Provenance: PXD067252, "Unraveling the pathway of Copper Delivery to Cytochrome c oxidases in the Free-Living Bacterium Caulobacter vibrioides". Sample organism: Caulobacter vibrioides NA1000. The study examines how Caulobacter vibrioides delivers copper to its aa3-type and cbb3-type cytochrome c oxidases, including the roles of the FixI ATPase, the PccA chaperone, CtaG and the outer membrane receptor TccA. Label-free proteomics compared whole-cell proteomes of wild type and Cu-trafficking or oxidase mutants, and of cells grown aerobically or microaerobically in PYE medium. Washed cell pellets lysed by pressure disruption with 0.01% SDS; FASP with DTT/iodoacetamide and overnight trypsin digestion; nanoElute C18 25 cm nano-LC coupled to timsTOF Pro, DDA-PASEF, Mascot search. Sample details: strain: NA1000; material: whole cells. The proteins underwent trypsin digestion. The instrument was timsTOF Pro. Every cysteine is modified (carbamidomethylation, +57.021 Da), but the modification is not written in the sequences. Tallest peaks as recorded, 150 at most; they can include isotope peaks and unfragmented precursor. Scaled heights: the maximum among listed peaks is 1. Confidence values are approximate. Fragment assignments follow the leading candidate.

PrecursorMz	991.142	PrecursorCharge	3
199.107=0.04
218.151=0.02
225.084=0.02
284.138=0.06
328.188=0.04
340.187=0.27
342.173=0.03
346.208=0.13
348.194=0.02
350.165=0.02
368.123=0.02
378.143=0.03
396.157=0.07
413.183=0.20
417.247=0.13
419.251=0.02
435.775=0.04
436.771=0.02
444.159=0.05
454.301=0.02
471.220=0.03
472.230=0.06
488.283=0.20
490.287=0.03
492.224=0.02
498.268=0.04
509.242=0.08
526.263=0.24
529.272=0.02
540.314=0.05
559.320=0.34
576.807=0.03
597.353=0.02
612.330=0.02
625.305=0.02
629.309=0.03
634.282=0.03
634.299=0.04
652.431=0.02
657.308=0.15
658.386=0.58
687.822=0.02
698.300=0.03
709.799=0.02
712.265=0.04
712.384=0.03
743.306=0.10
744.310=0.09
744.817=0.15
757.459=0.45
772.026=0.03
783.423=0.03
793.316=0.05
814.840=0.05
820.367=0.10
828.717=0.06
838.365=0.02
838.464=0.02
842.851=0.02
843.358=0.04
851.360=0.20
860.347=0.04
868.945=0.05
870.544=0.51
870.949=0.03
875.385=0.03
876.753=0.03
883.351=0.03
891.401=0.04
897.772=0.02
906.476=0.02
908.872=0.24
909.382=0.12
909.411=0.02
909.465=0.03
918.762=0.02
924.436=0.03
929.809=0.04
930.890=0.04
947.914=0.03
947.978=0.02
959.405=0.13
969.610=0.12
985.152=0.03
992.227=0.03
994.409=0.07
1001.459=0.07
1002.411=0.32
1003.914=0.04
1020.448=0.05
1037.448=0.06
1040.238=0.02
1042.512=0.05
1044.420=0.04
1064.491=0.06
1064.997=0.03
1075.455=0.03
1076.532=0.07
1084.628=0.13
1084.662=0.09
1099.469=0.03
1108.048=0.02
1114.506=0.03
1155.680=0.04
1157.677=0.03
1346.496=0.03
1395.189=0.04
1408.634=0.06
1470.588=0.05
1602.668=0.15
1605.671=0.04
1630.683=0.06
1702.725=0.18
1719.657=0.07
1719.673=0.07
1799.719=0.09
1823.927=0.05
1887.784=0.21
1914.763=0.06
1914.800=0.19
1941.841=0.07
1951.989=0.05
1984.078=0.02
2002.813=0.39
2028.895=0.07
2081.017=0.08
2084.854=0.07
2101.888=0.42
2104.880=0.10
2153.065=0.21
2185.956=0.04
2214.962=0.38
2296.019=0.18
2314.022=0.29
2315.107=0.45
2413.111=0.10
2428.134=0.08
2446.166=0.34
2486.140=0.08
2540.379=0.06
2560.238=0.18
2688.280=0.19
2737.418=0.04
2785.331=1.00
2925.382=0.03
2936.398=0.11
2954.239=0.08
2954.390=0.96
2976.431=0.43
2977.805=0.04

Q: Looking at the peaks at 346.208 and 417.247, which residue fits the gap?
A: The gap equals 71.039 and corresponds to alanine (A), which has a residue mass of 71.037.

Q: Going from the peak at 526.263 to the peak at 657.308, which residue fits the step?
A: Subtraction gives 131.045, which matches the residue mass of methionine (M) (131.040).

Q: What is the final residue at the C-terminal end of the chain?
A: Lysine, symbol K.

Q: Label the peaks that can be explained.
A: 218.15 = y2 +AK | 346.21 = y4 +GA | 417.25 = y5 +A | 488.28 = y6 +A | 559.32 = y7 +A | 658.39 = y8 +V | 757.46 = y9 +V | 870.54 = y10 +L | 435.78 = y10^2 | 969.61 = y11 +V | 1084.63 = y12 +D | 1155.68 = y13 +A | 868.95 = y18^2 | 1823.93 = y19 +S | 1951.99 = y20 +Q | 2081.02 = y21 +E | 1076.53 = y22^2 +A | 2315.11 = y23 +Y | 2446.17 = y24 +M | 2688.28 = y26 +EL | 2785.33 = y27 +P | 284.14 = b2 +WP | 413.18 = b3 +E | 526.26 = b4 +L | 657.31 = b5 +M | 820.37 = b6 +Y | 891.40 = b7 +A | 1020.45 = b8 +E | 1602.67 = b13 | 851.36 = b14^2 +V | 908.87 = b15^2 +D | 1887.78 = b16 +A | 2002.81 = b17 +D | 2101.89 = b18 +V | 2214.96 = b19 +L | 2314.02 = b20 +V | 2413.11 = b21 +V | 2428.13 = y24-H2O | 1470.59 = b12-NH3 | 793.32 = b13-NH3^2 | 842.85 = b14-NH3^2 | 1799.72 = b15-NH3 | 2084.85 = b18-NH3 | 1099.47 = b19-NH3^2 | 2296.02 = b20-H2O | 498.27 = a4 | 629.31 = a5 | 985.15 = prec-H2O^3 | 328.19 = internal DVL | 340.19 = internal PEL | 368.12 = internal HDD | 843.36 = b14-NH3^2+i | 909.38 = b15^2+i

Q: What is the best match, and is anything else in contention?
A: WPELMYAEQSHDDVDADVLVVAAAGAAK (firm)

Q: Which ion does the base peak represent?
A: The ion observed at m/z 2785.331 is y27. It represents the last 27 residues (PELMYAEQSHDDVDADVLVVAAAGAAK), charge 1+.